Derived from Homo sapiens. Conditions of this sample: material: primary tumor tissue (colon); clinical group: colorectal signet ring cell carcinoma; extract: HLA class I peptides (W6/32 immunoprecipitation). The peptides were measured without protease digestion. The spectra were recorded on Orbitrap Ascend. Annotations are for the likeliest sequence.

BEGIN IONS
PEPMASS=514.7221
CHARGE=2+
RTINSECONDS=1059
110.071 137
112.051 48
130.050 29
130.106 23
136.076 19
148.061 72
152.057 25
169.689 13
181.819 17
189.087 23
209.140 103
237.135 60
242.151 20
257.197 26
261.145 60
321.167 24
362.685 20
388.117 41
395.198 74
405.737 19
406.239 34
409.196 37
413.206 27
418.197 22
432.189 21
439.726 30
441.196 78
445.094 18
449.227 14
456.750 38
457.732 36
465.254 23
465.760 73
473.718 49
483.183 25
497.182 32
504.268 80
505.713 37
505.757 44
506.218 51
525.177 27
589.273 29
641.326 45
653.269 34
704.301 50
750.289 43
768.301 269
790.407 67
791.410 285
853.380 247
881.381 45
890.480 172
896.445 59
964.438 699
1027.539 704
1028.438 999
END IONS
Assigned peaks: 110.07 (immonium H) | 130.05 (y1-H2O) | 148.06 (y1) | 261.15 (y2) | 321.17 (y5++) | 388.12 (b3) | 432.19 (b7-H2O++) | 441.20 (b7++) | 497.18 (a4) | 504.27 (y4) | 505.71 (precursor-H2O++) | 525.18 (b4) | 589.27 (b5-CH4SO) | 641.33 (y5) | 653.27 (b5) | 704.30 (b6-CH4SO) | 750.29 (b6-H2O) | 768.30 (b6) | 881.38 (b7) | 1028.44 (precursor)
Proposed sequence: [-17.0265]-QEM[+15.9949]HKDLE (prob. 99%)
Modified residues: cyclisation to pyroglutamate on the N-terminus and oxidation on M3
Elemental formula: C42H65N11O17S
Calculated mass: 1027.4281 Da
Matched intensity: 40%
Bond coverage: 5 of 7
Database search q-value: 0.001
From protein: Apolipoprotein A-I (APOA1, P15497)
Location: 107-114
Measured neutral mass: 1027.430 Da